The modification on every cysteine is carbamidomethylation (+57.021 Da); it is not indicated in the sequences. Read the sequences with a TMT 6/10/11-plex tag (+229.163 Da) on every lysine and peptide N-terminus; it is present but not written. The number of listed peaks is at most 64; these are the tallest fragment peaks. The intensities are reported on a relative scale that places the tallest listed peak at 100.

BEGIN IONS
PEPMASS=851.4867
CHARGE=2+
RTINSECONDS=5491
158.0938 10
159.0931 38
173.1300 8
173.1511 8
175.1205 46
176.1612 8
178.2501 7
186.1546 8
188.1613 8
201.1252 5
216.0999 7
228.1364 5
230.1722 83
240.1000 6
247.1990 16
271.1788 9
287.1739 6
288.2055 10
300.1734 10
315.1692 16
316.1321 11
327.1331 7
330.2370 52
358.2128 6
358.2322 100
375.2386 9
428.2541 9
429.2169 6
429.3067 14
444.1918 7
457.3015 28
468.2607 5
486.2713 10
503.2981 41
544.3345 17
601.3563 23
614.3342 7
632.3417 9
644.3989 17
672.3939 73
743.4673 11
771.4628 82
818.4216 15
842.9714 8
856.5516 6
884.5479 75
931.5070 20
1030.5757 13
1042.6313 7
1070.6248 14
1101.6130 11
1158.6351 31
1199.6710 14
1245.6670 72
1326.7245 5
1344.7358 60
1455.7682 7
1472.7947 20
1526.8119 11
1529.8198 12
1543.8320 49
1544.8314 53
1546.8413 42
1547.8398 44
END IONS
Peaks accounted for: b1 at 358.23, cleaved tag at 230.17, b6 at 771.46, b7 at 884.55, b5 at 672.39, y11 at 1245.67, y12 at 1344.74, a1 at 330.24, y1 at 175.12, y4 at 503.30, W immonium at 159.09, y10 at 1158.64, b2 at 457.30, b4 at 601.36, y7 at 931.51, a5 at 644.40, b3 at 544.33, internal-VSGA at 315.17, y6 at 818.42, a2 at 429.31, b9 at 1199.67, b8 at 1070.62, y8 at 1030.58, a6 at 743.47, y9 at 1101.61, internal-WE at 316.13, y4-NH3 at 486.27, y2 at 288.21, internal-LW at 300.17, y1-NH3 at 158.09, y2-NH3 at 271.18, y3 at 375.24, y5 at 632.34, p-NH3++ at 842.97, internal-SI-CO at 173.13, internal-QS at 216.10, y5-H2O at 614.33, internal-WEQ at 444.19, a8 at 1042.63, internal-LWE at 429.22, y3-NH3 at 358.21, a7 at 856.55, internal-GAV at 228.14, y12-H2O at 1326.72, internal-SI at 201.13
Leading candidate: QVSGAVLWEQSIR
Assignment confidence: very high, 99%
Elemental formula: C73[13C]4H125N20[15N]O22
Calculated mass: 1700.9413 Da
Error: +10.3 ppm
Matched intensity: 77%
Backbone bonds with an ion: 12 of 12
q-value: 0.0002
Protein match: Malonyl CoA-acyl carrier protein transacylase (Dhaf_3818, B8FRS4)
Observed mass: 1700.959 Da
Order not fixed by the main ion series: none

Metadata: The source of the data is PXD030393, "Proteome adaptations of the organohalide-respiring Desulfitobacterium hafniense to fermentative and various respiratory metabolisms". The sample was taken from Desulfitobacterium hafniense DCB-2. Proteolysis: trypsin. MS instrument: Orbitrap Fusion Lumos | fragmentation: HCD.